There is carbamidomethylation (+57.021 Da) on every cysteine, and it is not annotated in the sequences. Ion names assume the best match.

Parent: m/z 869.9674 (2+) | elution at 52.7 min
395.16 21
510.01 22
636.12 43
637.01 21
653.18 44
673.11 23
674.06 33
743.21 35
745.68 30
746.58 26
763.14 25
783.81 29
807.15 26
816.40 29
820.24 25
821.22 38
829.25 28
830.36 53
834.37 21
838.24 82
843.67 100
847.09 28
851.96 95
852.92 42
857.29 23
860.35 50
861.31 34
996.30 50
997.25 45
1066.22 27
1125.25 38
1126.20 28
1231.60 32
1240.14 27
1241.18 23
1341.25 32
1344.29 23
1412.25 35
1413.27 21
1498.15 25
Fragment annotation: 395.16 -> y3 +TFK; 510.01 -> y4 +D; 673.11 -> y5 +Y; 996.30 -> y8 +PLI; 1125.25 -> y9 +E; 1240.14 -> y10 +D; 1341.25 -> y11 +T; 1412.25 -> y12 +A; 743.21 -> b7; 1066.22 -> b10 +PLI; 1344.29 -> b12 +YD; 1126.20 -> y9 isotope; 1241.18 -> y10 isotope; 1413.27 -> y12 isotope
Best candidate: KVVATDEPLIYDTFK
Certainty: 99%
Modifications: none; Chemical formula: C81H127N17O25; Error: +0.8 ppm; Cleavages seen: 8 of 14; Measured neutral mass: 1737.920 Da; Order not fixed by the main ion series: K1-V3, P8-I10, T13-K15

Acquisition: Digestion of the proteins employed trypsin. Peptides were fragmented with CID. Fragment tolerance: 0.5 m/z.